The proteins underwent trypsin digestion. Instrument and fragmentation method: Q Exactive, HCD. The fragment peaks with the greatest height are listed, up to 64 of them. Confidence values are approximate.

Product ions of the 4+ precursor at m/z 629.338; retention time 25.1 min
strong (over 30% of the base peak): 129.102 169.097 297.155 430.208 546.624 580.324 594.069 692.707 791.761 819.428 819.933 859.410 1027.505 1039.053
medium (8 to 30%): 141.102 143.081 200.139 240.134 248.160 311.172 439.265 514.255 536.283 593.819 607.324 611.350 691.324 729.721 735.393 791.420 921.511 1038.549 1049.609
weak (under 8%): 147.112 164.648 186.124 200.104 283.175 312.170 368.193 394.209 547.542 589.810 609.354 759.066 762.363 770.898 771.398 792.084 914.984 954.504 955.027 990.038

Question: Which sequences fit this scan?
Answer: AAPAQPAAAKPAAATAKPAPAGGAEETK [very strong]

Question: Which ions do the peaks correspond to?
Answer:
1027.505 → y_11
297.155 → internal PAQ
692.707 → y_23^3+
129.102 → y_1-H2O
819.933 → y_18^2+ 13C
859.410 → y_9
430.208 → y_9^2+
169.097 → internal AP
1039.053 → y_23^2+ 13C
819.428 → y_18^2+
791.761 → y_26^3+ 13C
546.624 → y_18^3+
248.160 → y_2
141.102 → internal AP-CO
593.819 → y_26^4+
1038.549 → y_23^2+
735.393 → y_16^2+
311.172 → b_4
240.134 → b_3
791.420 → y_26^3+
439.265 → internal PAAAK
691.324 → y_7
514.255 → y_11^2+
143.081 → b_2
607.324 → b_7
536.283 → b_6
200.139 → internal AK
990.038 → y_22^2+
762.363 → y_8
954.504 → y_21^2+
771.398 → y_17^2+ 13C
770.898 → y_17^2+
759.066 → y_25^3+
368.193 → internal APAQ
394.209 → internal PAQP
283.175 → a_4
200.104 → internal AQ
147.112 → y_1